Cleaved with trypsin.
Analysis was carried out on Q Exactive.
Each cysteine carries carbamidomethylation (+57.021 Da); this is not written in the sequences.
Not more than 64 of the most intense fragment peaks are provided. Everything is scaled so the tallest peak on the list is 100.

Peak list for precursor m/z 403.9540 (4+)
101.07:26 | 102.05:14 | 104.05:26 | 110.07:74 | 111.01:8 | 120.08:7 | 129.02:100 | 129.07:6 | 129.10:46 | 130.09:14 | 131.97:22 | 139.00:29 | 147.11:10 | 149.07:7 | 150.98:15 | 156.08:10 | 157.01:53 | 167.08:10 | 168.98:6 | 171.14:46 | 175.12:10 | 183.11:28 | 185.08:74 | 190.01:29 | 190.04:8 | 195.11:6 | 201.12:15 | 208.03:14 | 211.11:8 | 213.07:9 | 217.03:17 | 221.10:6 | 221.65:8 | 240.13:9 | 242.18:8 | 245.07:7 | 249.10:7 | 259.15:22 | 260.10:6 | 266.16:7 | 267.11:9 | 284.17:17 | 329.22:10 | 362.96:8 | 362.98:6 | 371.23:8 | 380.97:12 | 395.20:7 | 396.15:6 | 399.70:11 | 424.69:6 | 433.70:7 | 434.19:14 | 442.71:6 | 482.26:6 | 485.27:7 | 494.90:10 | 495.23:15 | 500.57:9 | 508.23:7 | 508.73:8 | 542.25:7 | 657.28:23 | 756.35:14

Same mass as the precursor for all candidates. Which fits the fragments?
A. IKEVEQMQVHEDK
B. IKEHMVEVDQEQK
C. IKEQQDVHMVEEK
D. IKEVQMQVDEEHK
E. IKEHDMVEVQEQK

D, namely IKEVQMQVDEEHK. Ion types: b and y; matched: 4 for A, 4 for B, 4 for C, 10 for D and 4 for E.

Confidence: confident
Identified fragments:
m/z 101.07: Q immonium
m/z 102.05: E immonium
m/z 104.05: M immonium
m/z 110.07: H immonium
m/z 129.10: y1-H2O
m/z 130.09: y1-NH3
m/z 147.11: y1
m/z 242.18: b2
m/z 266.16: y2-H2O
m/z 284.17: y2
m/z 371.23: b3
m/z 395.20: y3-H2O
m/z 396.15: internal EEH
m/z 399.70: p-NH3^4+
m/z 433.70: y7-H2O^2+
m/z 434.19: y7-NH3^2+
m/z 442.71: y7^2+
m/z 485.27: internal KEVQ
m/z 500.57: y12^3+
m/z 508.23: y8^2+
m/z 508.73: y8^2+ 13C
m/z 542.25: y4
m/z 657.28: y5
m/z 756.35: y6